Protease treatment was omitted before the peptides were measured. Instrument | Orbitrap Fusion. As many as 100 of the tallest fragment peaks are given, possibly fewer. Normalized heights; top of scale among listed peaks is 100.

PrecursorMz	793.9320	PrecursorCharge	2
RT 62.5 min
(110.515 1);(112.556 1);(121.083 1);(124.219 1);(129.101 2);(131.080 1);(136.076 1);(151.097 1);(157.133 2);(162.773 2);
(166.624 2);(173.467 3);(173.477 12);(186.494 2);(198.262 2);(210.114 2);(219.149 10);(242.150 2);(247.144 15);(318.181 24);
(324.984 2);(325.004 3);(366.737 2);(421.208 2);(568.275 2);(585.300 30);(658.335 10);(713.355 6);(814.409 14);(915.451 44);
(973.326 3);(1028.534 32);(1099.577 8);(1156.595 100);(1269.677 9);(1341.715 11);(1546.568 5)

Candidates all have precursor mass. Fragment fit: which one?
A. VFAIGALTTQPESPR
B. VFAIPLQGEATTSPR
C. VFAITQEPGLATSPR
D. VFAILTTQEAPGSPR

Select A (VFAIGALTTQPESPR). Matched b and y ions: 10 for A, 4 for B, 4 for C and 6 for D.

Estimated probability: 99%
Annotation: 1156.595 (y11); 915.451 (y8); 1028.534 (y9); 585.300 (y5); 318.181 (b3); 247.144 (b2); 814.409 (y7); 219.149 (a2); 1269.677 (y12); 1099.577 (y10); 713.355 (y6); 568.275 (y5-NH3); 242.150 (internal-AIG)